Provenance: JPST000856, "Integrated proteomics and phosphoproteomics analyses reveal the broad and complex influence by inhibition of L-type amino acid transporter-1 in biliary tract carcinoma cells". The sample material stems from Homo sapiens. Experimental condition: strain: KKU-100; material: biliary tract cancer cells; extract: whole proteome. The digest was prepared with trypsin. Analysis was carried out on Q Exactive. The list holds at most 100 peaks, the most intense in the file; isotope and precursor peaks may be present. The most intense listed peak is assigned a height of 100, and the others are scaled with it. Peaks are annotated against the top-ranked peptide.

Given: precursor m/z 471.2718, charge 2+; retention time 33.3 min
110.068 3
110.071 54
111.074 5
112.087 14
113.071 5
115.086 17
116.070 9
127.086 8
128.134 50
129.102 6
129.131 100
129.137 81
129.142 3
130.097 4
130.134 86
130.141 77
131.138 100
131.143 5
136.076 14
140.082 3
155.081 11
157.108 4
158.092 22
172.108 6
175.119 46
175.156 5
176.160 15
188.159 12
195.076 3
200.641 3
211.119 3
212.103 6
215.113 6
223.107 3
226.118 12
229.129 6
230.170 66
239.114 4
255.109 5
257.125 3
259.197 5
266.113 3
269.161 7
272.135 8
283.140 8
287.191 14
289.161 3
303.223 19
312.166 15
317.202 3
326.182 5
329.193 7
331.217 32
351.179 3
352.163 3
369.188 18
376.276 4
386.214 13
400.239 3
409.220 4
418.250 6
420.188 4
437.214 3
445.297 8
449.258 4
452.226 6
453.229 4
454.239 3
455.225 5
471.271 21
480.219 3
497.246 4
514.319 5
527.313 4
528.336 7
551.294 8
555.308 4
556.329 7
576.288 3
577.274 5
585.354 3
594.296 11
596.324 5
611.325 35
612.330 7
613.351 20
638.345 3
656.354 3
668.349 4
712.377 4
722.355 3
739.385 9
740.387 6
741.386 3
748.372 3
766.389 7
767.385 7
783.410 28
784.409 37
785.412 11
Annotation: y1 (175.119); y3 (329.193); y4 (386.214); y6 (611.325); b1 (331.217); b3 (556.329); b4 (613.351); y1-H2O (157.108); y1-NH3 (158.092); y2-NH3 (215.113); y3-NH3 (312.166); y4-NH3 (369.188); y5-NH3 (497.246); y6-NH3 (594.296); b4-NH3 (596.324); a1 (303.223); a3 (528.336); a4 (585.354); precursor²⁺ (471.271); int(GPG) (212.103); int(PQG) (283.140); int(PQGPG) (437.214); imm. R-NH3 (112.087); cleaved tag (230.170); reporter ion (128.134); reporter ion (129.131); reporter ion (129.137); reporter ion (129.142); reporter ion (130.134); reporter ion (130.141); reporter ion (131.138); reporter ion (131.143); y6 iso1 (612.330)
Potential peptides:
1) [TMT6plex]-TPQGPGR [0.95]
Elemental formula: C37[13C]4H69N12[15N]O12
Monoisotopic mass: 940.5293 Da
Mass error: -0.3 ppm
Bonds covered: 4 of 6
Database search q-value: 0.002
Protein match: Anion exchange protein 2 (SLC4A2, P04920)